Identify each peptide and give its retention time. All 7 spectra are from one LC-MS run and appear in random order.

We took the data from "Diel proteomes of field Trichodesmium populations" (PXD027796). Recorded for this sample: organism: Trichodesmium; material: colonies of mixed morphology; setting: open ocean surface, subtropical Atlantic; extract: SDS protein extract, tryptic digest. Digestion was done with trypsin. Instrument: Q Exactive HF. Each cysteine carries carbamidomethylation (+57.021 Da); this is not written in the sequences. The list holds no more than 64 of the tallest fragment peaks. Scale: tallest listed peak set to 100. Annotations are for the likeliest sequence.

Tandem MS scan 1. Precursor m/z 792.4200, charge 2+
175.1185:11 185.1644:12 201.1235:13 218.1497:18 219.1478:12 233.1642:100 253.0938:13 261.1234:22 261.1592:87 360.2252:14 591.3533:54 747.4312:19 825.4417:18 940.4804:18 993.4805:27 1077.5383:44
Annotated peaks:
218.15	y2
591.35	y5
825.44	y7
940.48	y8
1077.54	y9
261.16	b2
360.23	b3
993.48	b8
201.12	y2-17
233.16	a2
253.09	internal-HD
261.12	internal-YP
Best match: FIVFHDAYPYLAK, fairly confident
Eluted at 151.6 min

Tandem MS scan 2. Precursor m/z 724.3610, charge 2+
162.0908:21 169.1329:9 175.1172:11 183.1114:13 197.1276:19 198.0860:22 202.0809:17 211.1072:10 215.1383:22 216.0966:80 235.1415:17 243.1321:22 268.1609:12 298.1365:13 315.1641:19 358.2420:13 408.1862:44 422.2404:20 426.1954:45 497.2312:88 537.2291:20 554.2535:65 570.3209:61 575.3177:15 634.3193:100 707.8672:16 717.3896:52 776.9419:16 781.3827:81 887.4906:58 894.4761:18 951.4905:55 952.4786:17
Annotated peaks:
422.24	y3
634.32	y5
781.38	y6
894.48	y7
951.49	y8
211.11	b2
298.14	b3
426.20	b4
497.23	b5
554.25	b6
358.24	y3-64
570.32	y5-64
717.39	y6-64
887.49	y8-64
408.19	b4-18
537.23	b6-17
183.11	a2
198.09	internal-SQ-18
216.10	internal-SQ
315.16	internal-VSQ
Best match: [Gln->pyro-Glu]-QVSQAGIFPDM[Oxidation]KK, fairly confident
Eluted at 101.6 min

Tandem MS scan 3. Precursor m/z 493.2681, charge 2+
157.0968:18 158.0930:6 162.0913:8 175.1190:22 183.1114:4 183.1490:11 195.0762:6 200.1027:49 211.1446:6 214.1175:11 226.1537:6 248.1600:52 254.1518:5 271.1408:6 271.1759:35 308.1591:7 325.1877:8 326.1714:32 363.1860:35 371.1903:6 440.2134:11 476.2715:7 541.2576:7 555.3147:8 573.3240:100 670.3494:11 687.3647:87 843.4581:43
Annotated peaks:
248.16	y2
363.19	y3
476.27	y4
573.32	y5
687.36	y6
843.46	y8
200.10	b3
555.31	y5-18
157.10	internal-GV
183.15	internal-PI-28
211.14	internal-PI
214.12	internal-VN
271.14	internal-GVN
325.19	internal-NPI
326.17	internal-PID
440.21	internal-NPID
Best match: AAGVNPIDTK, confident
Eluted at 49.6 min

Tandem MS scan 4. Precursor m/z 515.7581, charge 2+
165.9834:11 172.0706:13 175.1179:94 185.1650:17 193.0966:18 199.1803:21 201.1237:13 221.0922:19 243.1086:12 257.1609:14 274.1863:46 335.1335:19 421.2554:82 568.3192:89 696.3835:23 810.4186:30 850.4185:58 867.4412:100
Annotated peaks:
175.12	y1
274.19	y2
421.26	y3
568.32	y4
696.38	y5
810.42	y6
867.44	y7
221.09	b2
335.13	b3
257.16	y2-17
850.42	y7-17
193.10	a2
172.07	internal-GN
243.11	internal-NQ
Best match: YGNQFFVR, confident
Eluted at 103.5 min

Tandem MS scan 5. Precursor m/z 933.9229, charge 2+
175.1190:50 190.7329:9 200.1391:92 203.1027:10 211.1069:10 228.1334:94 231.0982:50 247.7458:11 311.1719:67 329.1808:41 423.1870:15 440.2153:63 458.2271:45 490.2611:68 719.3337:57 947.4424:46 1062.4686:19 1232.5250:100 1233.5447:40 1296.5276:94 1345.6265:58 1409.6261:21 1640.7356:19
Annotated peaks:
175.12	y1
490.26	y4
719.33	y6
947.44	y8
1062.47	y9
1296.53	y11
1409.63	y12
228.13	b2
329.18	b3
458.23	b4
1345.63	y12-64
211.11	b2-17
311.17	b3-18
440.22	b4-18
200.14	a2
203.10	internal-TE-28
231.10	internal-TE
Best match: NLTEISM[Oxidation]DEVNDSIDR, confident
Eluted at 115.9 min

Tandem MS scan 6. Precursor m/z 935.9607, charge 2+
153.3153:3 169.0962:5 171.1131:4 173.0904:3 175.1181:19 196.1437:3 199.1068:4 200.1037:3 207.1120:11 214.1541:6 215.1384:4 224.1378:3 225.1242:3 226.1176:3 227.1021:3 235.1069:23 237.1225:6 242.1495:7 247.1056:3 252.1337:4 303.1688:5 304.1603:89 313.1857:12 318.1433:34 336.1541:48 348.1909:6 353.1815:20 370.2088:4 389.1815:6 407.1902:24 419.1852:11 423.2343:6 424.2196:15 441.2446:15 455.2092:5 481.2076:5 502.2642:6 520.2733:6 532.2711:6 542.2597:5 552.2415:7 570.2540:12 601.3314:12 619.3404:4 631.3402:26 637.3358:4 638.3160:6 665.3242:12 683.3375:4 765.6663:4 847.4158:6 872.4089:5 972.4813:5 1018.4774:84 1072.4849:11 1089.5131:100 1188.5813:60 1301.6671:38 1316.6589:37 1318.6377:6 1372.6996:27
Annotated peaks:
175.12	y1
304.16	y2
419.19	y3
532.27	y4
631.34	y5
847.42	y7
1018.48	y9
1089.51	y10
1188.58	y11
1301.67	y12
1372.70	y13
235.11	b2
336.15	b3
570.25	b5
683.34	b6
1072.48	y10-17
318.14	b3-18
481.21	b4-18
552.24	b5-18
665.32	b6-18
207.11	a2
542.26	a5
171.11	internal-VA
173.09	internal-AT
348.19	internal-YAL
407.19	internal-ATYA
Best match: YATYALVAGNTDVLDER, confident
Eluted at 146.1 min

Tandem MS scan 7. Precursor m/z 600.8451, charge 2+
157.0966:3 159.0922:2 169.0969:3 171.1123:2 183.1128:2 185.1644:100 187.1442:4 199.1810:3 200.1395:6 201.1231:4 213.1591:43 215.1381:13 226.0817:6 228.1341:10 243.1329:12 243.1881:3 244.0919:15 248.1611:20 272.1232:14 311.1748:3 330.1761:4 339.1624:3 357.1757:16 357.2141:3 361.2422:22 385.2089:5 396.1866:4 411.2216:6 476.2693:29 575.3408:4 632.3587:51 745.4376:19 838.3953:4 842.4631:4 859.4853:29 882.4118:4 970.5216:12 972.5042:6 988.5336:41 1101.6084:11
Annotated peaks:
248.16	y2
361.24	y3
476.27	y4
575.34	y5
632.36	y6
745.44	y7
859.49	y8
988.53	y9
1101.61	y10
213.16	b2
842.46	y8-17
970.52	y9-18
185.16	a2
157.10	internal-GV
171.11	internal-LG
187.14	internal-LT-28
200.14	internal-NL-28
215.14	internal-LT
226.08	internal-EN-18
228.13	internal-NL
243.13	internal-LE
244.09	internal-EN
272.12	internal-GVD
339.16	internal-LEN-18
357.18	internal-LEN
385.21	internal-LGVD
Best match: VLENLGVDLTK, confident
Eluted at 126.5 min